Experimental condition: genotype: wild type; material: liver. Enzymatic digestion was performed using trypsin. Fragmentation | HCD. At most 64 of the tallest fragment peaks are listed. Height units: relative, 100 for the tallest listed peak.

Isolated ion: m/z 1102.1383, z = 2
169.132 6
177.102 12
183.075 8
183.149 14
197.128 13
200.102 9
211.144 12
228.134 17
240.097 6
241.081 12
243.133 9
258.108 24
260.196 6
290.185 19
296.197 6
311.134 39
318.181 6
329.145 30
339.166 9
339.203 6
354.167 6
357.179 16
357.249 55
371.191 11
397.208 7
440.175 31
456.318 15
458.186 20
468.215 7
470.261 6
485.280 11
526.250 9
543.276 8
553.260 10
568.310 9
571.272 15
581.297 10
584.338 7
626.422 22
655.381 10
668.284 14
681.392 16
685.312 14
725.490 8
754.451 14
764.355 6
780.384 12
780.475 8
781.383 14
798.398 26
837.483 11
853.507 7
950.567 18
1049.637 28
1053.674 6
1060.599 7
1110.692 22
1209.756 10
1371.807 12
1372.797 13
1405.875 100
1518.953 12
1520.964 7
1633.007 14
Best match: EAQELNLPVVGSQLVGLVPLK, probability 0.95
Elemental formula: C100H171N25O30
Bond coverage: 13 of 20
Observed mass: 2202.262 Da
Peaks accounted for: 260.196 y2+, 357.249 y3+, 456.318 y4+, 626.422 y6+, 725.490 y7+, 1053.674 y10+, 1110.692 y11+, 1209.756 y12+, 1405.875 y14+, 1518.953 y15+, 1633.007 y16+, 329.145 b3+, 458.186 b4+, 571.272 b5+, 685.312 b6+, 798.398 b7+, 183.075 b2-H2O+, 311.134 b3-H2O+, 440.175 b4-H2O+, 553.260 b5-H2O+, 668.284 b6-NH3+, 780.384 b7-H2O+, 543.276 a5+, 169.132 int. PV-CO, 183.149 int. LP-CO, 197.128 int. PV, 200.102 int. AQ, 211.144 int. LP, 228.134 int. LN, 240.097 int. QE-H2O, 243.133 int. EL, 258.108 int. QE, 296.197 int. PVV, 339.166 int. ELN-H2O, 357.179 int. ELN, 371.191 int. QEL, 470.261 int. ELNL, 568.310 int. PVVGSQ